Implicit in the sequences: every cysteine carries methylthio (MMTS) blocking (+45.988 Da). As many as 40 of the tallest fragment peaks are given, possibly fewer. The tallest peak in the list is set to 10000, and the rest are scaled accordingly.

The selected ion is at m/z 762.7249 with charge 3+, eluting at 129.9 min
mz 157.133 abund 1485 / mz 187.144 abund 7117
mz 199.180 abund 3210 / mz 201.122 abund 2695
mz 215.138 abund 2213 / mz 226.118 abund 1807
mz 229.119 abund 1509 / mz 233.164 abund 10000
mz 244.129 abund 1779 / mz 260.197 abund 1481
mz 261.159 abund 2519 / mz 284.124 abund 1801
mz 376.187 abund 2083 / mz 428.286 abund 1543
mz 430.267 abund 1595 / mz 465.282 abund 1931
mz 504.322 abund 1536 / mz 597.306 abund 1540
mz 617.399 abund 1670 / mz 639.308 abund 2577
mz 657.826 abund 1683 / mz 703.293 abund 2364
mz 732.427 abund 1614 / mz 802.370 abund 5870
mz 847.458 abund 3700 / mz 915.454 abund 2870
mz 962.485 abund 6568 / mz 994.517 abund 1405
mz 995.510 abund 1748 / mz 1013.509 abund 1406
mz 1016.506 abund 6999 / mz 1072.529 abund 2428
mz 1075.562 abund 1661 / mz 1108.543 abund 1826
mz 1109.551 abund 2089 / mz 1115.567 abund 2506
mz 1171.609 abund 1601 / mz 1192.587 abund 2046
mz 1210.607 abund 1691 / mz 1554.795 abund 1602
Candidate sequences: {"FIDLDKPDQVVTIYNQYSK": "99%"}
PTMs: none | Elemental formula: C105H160N24O33 | Precursor mass error: -2.2 ppm | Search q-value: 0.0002 | Residues whose order the peaks leave open: F1-I2, L4-K6, P7-Q9, N15-K19
Annotation:
mz 157.133 abund 1485 (?) / mz 187.144 abund 7117 (internal-TI-CO)
mz 199.180 abund 3210 (?) / mz 201.122 abund 2695 (internal-VT)
mz 215.138 abund 2213 (internal-TI) / mz 226.118 abund 1807 (?)
mz 229.119 abund 1509 (internal-ID) / mz 233.164 abund 10000 (a2)
mz 244.129 abund 1779 (internal-DK) / mz 260.197 abund 1481 (?)
mz 261.159 abund 2519 (b2) / mz 284.124 abund 1801 (?)
mz 376.187 abund 2083 (b3) / mz 428.286 abund 1543 (?)
mz 430.267 abund 1595 (?) / mz 465.282 abund 1931 (?)
mz 504.322 abund 1536 (?) / mz 597.306 abund 1540 (?)
mz 617.399 abund 1670 (?) / mz 639.308 abund 2577 (y5)
mz 657.826 abund 1683 (?) / mz 703.293 abund 2364 (?)
mz 732.427 abund 1614 (?) / mz 802.370 abund 5870 (y6)
mz 847.458 abund 3700 (?) / mz 915.454 abund 2870 (y7)
mz 962.485 abund 6568 (?) / mz 994.517 abund 1405 (?)
mz 995.510 abund 1748 (?) / mz 1013.509 abund 1406 (y17++)
mz 1016.506 abund 6999 (y8) / mz 1072.529 abund 2428 (b9)
mz 1075.562 abund 1661 (?) / mz 1108.543 abund 1826 (?)
mz 1109.551 abund 2089 (?) / mz 1115.567 abund 2506 (y9)
mz 1171.609 abund 1601 (b10) / mz 1192.587 abund 2046 (?)
mz 1210.607 abund 1691 (?) / mz 1554.795 abund 1602 (y13)

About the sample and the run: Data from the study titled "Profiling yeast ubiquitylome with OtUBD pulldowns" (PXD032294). Species sampled: Saccharomyces cerevisiae. Experimental condition: material: whole cell lysate, affinity pulldown eluate; medium: YPD; time: mid-exponential phase. The proteins underwent trypsin digestion. Measured on Q Exactive.